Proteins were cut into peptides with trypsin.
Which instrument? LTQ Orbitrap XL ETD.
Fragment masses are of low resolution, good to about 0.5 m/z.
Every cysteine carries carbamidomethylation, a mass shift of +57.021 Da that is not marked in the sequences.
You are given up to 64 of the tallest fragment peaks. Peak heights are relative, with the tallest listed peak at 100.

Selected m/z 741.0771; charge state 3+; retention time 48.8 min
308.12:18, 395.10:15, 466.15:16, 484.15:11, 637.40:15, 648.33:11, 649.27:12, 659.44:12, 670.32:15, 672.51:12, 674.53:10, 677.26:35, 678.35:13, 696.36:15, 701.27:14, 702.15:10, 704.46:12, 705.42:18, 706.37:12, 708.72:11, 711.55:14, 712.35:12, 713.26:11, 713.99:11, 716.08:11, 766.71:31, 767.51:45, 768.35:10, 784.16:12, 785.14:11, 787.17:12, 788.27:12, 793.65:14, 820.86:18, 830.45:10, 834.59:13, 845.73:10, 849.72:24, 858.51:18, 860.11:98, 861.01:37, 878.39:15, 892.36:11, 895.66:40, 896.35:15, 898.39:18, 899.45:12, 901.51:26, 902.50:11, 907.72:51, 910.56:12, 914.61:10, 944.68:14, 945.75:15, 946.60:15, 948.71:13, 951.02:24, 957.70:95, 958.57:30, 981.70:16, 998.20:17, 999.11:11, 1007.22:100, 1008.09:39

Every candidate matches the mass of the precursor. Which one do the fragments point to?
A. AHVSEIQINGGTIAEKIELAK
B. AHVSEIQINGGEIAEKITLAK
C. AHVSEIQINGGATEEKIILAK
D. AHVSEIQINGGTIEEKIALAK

Select A (AHVSEIQINGGTIAEKIELAK). How many b and y ions does each candidate match? 13 for A, 11 for B, 10 for C and 11 for D.

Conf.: near certain
Peak assignments:
m/z 308.12: b3
m/z 395.10: b4
m/z 637.40: b6
m/z 672.51: y13(2+)
m/z 696.36: b14(2+)
m/z 701.27: y6
m/z 830.45: y7
m/z 849.72: y16(2+)
m/z 878.39: b8
m/z 901.51: y8
m/z 902.50: y8 13C
m/z 957.70: y18(2+)
m/z 1007.22: y19(2+)